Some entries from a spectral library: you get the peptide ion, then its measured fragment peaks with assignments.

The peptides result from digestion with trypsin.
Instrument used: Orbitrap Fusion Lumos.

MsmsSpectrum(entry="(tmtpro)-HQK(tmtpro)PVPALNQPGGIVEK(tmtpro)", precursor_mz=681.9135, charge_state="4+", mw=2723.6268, x=[599.881, 679.430, 580.362, 501.820, 451.320, 797.489, 683.925, 400.256, 861.518, 1003.611, 456.286, 502.313, 740.468, 585.883, 574.681, 297.192, 212.103, 325.186, 531.995, 334.883, 906.557, 442.273, 806.002, 396.224, 390.925, 493.981, 847.518, 726.471, 1198.755, 853.005, 1002.631, 849.539, 669.928, 388.288, 413.251, 305.214, 446.955, 226.829, 792.514, 155.081], y=[100, 71, 67, 58, 43, 43, 37, 36, 31, 30, 27, 25, 25, 24, 24, 21, 18, 15, 14, 14, 12, 11, 11, 9, 9, 9, 9, 8, 8, 8, 8, 8, 7, 7, 6, 6, 6, 6, 5, 5], assignment=["b(5) 2+", "y(3)", "y(2)", "b(3) 2+", "y(1)", "b(9) 2+", "b(7) 2+", "b(5) 3+", "b(10) 2+", "y(7)", "b(7) 3+", "y(7) 2+", "b(8) 2+", "", "b(10) 3+", "", "PGG internal", "PGGI internal", "b(9) 3+", "b(3) 3+", "y(6)", "b(1)", "", "PALN internal", "", "b(8) 3+", "", "", "b(5)", "b(10)-NH3 2+", "b(3)", "y(5)", "", "", "", "intact tag", "", "", "y(4)", "PG internal"])
Match probability: 99%

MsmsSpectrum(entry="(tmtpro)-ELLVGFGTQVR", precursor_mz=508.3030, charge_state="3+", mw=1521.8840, x=[547.340, 660.424, 764.404, 560.314, 434.256, 120.081, 226.822, 707.382, 863.472, 519.346, 816.513, 177.102, 632.427, 503.292, 542.304, 759.490, 746.393, 175.118, 747.378, 546.338, 274.186, 402.245, 406.264, 659.422, 305.215, 385.219, 230.170, 451.319, 257.161, 205.097, 271.655, 729.368, 269.124, 287.135, 368.191, 560.370, 345.189, 845.467, 689.372, 418.300], y=[100, 86, 81, 55, 46, 23, 21, 21, 16, 14, 12, 11, 10, 9, 9, 7, 7, 6, 6, 6, 5, 5, 5, 4, 4, 3, 3, 3, 3, 3, 3, 2, 2, 2, 2, 2, 2, 2, 2, 2], assignment=["b(2)", "b(3)", "y(7)", "y(5)", "b(1)", "imm(F)", "", "y(6)", "y(8)", "a(2)", "b(5)", "GF-CO internal", "a(3)", "y(4)", "y(5)-H2O", "b(4)", "y(7)-H2O", "y(1)", "y(7)-NH3", "", "y(2)", "y(3)", "a(1)", "", "intact tag", "y(3)-NH3", "", "", "y(2)-NH3", "GF internal", "y(5)-H2O 2+", "", "GTQ-H2O internal", "GTQ internal", "", "", "y(6)-H2O 2+", "y(8)-H2O", "y(6)-H2O", ""])
Match probability: 99%